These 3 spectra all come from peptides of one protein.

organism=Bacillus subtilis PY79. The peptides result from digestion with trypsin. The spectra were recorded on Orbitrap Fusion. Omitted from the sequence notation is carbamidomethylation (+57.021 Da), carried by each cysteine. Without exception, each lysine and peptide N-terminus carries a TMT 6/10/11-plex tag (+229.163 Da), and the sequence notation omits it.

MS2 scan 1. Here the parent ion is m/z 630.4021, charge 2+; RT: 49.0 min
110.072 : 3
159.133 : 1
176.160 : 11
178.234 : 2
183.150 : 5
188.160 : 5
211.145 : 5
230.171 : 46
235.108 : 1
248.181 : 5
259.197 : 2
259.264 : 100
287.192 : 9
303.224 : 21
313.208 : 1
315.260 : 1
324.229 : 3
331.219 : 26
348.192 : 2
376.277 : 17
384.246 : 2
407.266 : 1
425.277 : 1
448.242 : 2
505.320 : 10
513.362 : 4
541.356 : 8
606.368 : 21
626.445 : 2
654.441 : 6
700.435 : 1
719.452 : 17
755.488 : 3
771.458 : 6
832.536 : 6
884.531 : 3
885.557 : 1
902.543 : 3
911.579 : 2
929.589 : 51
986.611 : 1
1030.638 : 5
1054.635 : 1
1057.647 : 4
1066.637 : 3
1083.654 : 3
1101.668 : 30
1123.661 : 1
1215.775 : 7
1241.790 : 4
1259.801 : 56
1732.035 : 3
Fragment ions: {"y1": 376.277, "y2": 505.320, "y3": 606.368, "y4": 719.452, "y5": 832.536, "y6": 929.589, "b1": 331.219, "b3": 541.356, "b4": 654.441, "b5": 755.488, "b6": 884.531, "y6-H2O": 911.579, "a1": 303.224, "a3": 513.362, "a4": 626.445, "p": 1259.801, "internal-PLL": 324.229, "internal-PLLT": 425.277, "cleaved tag": 230.171}
Sequence: TPLLTEK
How sure: firm, 99%
Next best: none

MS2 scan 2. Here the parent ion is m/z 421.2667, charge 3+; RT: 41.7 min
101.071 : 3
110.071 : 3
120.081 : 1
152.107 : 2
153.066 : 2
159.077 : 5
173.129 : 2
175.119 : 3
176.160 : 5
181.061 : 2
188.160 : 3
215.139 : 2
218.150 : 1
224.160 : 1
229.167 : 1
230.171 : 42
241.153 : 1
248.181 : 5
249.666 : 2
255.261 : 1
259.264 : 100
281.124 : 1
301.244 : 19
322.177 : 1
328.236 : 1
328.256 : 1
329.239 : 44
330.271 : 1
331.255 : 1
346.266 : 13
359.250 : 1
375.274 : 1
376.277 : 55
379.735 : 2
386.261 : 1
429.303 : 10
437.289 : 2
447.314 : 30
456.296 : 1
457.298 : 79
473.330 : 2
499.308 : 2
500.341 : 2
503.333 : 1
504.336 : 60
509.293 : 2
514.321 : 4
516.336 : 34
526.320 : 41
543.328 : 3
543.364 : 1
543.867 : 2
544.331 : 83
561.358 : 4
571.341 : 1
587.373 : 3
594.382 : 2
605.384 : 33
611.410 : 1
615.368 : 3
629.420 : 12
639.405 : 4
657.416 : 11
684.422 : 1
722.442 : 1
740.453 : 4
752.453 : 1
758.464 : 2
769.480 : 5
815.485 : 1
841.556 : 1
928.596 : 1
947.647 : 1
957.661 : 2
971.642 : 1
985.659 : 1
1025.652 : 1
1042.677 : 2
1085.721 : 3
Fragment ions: {"y1": 376.277, "y2": 447.314, "y2++": 224.160, "y3": 504.336, "y4": 605.384, "b1": 329.239, "b2": 457.298, "b3": 544.331, "b4": 657.416, "b5": 758.464, "b6": 815.485, "y1-NH3": 359.250, "y4-H2O": 587.373, "b3-H2O": 526.320, "b4-H2O": 639.405, "b5-H2O": 740.453, "a1": 301.244, "a2": 429.303, "a3": 516.336, "a4": 629.420, "internal-TG": 159.077, "internal-LT": 215.139, "imm Q": 101.071, "cleaved tag": 230.171}
Sequence: VQSLTGAK
How sure: firm, 99%
Next best: none

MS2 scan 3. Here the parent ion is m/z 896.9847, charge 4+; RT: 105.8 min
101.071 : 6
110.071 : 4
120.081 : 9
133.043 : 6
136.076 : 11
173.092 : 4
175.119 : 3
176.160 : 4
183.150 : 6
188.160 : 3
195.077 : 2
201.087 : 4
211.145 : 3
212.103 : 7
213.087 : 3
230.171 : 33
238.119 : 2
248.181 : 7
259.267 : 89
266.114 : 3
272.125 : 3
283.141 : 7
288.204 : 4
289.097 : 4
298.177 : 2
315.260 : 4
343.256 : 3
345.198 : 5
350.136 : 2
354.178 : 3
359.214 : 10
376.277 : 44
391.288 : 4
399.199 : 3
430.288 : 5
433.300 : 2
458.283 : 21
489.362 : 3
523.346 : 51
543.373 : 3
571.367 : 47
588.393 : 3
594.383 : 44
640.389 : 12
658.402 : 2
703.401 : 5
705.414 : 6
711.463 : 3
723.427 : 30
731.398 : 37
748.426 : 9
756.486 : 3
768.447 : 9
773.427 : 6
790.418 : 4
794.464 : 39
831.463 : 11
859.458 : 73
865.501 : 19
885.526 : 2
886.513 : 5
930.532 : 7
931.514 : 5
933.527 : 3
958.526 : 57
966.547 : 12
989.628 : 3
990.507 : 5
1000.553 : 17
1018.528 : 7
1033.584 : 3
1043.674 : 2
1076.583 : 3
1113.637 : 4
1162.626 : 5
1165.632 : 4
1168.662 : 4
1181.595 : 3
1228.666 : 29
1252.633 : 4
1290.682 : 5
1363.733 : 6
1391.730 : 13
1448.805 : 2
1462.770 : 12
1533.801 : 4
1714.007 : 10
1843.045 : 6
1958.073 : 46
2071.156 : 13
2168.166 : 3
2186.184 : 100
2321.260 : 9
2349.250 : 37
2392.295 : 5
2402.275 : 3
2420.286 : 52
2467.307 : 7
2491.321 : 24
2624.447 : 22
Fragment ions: {"y1": 376.277, "y2": 523.346, "y3": 594.383, "y4": 723.427, "y5": 794.464, "y6": 865.501, "y7": 966.547, "y21++": 1363.733, "b1": 359.214, "b2": 458.283, "b3": 571.367, "b4": 731.398, "b5": 859.458, "b6": 958.526, "b8": 1168.662, "b11": 1714.007, "b12": 1843.045, "b13": 1958.073, "b14": 2071.156, "b15": 2186.184, "b16": 2349.250, "b17": 2420.286, "b18": 2491.321, "y4-H2O": 705.414, "b15-H2O": 2168.166, "b17-H2O": 2402.275, "a2": 430.288, "a3": 543.373, "a4": 703.401, "a5": 831.463, "a6": 930.532, "a16": 2321.260, "a17": 2392.295, "internal-TA": 173.092, "internal-PI-CO": 183.150, "internal-AE": 201.087, "internal-PI": 211.145, "internal-AAE": 272.125, "internal-CQ": 289.097, "internal-PIS": 298.177, "internal-DYA": 350.136, "internal-PISTK": 756.486, "internal-PISTKE": 885.526, "imm Q": 101.071, "imm F": 120.081, "imm C(cam)": 133.043, "imm Y": 136.076, "cleaved tag": 230.171}
Sequence: EVLCQVPISTKEDIDYAAQTAAEAFK
How sure: firm, 99%
Next best: none

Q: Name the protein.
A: Malonate-semialdehyde dehydrogenase (iolA, P42412).

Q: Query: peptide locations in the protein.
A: EVLCQVPISTKEDIDYAAQTAAEAFK (33-58), TPLLTEK (181-187), VQSLTGAK (247-254).

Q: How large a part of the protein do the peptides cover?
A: 41 of its 487 residues (8%).